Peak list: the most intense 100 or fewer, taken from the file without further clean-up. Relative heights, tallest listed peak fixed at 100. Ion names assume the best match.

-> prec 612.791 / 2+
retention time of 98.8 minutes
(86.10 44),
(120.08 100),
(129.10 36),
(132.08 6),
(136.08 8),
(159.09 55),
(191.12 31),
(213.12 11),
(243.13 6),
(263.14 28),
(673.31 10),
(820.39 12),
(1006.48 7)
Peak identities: 673.31: y5; 820.39: y6; 1006.48: y7; 129.10: y1-H2O; 191.12: a2; 120.08: immonium F; 136.08: immonium Y; 159.09: immonium W
Peptide candidates:
- FAWFTDFYK, 90%
Mods: none
Chemical formula: C64H77N11O14
Calculated monoisotopic mass: 1223.5651 Da
Measured neutral mass: 1223.567 Da
Order not fixed by the main ion series: F1-A2, T5-K9

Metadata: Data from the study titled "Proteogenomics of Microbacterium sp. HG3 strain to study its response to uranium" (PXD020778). Organism: Microbacterium sp. Conditions of this sample: strain: HG3. The sample was digested using trypsin. Run on Q Exactive HF.